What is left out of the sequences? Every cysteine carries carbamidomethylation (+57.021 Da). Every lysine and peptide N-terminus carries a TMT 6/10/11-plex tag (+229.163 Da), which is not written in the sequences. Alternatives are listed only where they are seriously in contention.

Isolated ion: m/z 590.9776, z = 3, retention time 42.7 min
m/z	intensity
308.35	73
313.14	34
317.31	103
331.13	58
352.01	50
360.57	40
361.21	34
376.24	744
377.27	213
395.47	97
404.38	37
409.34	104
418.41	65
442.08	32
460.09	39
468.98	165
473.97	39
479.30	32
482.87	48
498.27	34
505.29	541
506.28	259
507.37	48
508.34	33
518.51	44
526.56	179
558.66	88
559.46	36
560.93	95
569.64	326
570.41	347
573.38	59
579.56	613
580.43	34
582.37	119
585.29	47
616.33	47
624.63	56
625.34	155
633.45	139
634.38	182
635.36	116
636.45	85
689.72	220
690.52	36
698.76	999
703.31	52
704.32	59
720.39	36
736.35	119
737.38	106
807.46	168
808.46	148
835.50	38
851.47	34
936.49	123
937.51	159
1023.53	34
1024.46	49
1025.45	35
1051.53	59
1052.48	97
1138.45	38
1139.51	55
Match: YEITAEDSQEK
Assignment confidence: firm, 99%
Chemical formula: C71[13C]8H125N15[15N]2O28 | Matched intensity: 55% | Bonds covered: 8 of 10 | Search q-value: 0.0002 | Protein: Phosphorylated adapter RNA export protein (PHAX, Q9H814) | Protein positions: 219-229 | Observed mass: 1769.911 Da | Order not fixed by the main ion series: Y1-E2, I3-T4
Marked peaks: {"317.31": "y_3++", "376.24": "y_1", "377.27": "y_1 13C", "395.47": "b_5-H2O++", "404.38": "b_5++", "409.34": "y_5-H2O++", "418.41": "y_5++", "468.98": "b_6++", "482.87": "y_6++", "505.29": "y_2", "526.56": "b_7++", "560.93": "b_8-H2O++", "569.64": "b_8++", "625.34": "y_9++", "633.45": "y_3", "698.76": "b_10++", "720.39": "y_4", "736.35": "b_4", "807.46": "b_5", "835.50": "y_5", "936.49": "b_6", "1051.53": "b_7", "1138.45": "b_8"}

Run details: The specimen is from Homo sapiens. Sample conditions: run type: fraction series; strain: Jurkat; material: cells; health: T-cell acute lymphoblastic leukemia cell line; time: 4 hours; tmt channels: vehicle (DMSO) x3, ALV1 1 µM, ALV2 1 µM; fraction: 4. Digestion was done with trypsin. The fragmentation method was CID, and the measurements were made on Orbitrap Fusion Lumos. Fragment tolerance: 0.5 m/z.